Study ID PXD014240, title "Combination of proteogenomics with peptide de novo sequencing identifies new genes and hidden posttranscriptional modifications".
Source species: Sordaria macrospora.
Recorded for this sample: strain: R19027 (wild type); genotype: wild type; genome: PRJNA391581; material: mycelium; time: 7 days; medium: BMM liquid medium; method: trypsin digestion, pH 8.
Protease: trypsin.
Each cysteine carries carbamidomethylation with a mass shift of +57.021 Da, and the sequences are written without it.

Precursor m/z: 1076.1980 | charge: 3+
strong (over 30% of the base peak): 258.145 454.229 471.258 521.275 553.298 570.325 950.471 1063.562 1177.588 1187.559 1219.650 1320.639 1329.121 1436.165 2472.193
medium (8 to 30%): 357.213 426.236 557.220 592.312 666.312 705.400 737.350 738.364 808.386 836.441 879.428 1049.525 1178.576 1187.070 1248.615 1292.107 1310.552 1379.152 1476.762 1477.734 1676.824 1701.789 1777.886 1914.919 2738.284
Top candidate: TGVVNVGQVGGNETHTAEEQGVINMLASMGVK, probability 99%
Modified residues: none; Formula: C134H224N40O48S2; Theoretical neutral mass: 3225.5758 Da; Error: -1.1 ppm; Explained intensity: 72%; Cleavages seen: 17 of 31; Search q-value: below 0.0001; Protein: Uncharacterized protein (SMACR_09568, A0A8S8ZFC2); Location: 152-183; Protein's organism: Sordaria macrospora; Measured neutral mass: 3225.572 Da; Residues whose order the peaks leave open: T1-V3, G7-Q8, G10-T14, A17-E18, E19-Q20, G21-V22, S28-K32
Peak labels:
950.471	y9
258.145	b3
1329.121	y26++
2472.193	y24
1063.562	y10
1187.559	b24-NH3++
454.229	b5-NH3
570.325	b6
553.298	b6-NH3
1219.650	y12
521.275	y5
1320.639	y26-NH3++
471.258	b5
1187.070	y23++
592.312	y6
836.441	y8
1914.919	y18
2738.284	y27-H2O
1476.762	y14
1676.824	y16
705.400	y7
1777.886	y17
738.364	b8-NH3
357.213	b4
1292.107	y25-NH3++
Probable co-eluting peptide: STSESTPTPTTPAFAATATSAAGAVAAAAADM(ox)SVK (3+), giving y6 666.312, y7 737.350, y8 808.386, y9 879.428, y11 1049.525, y13 1177.588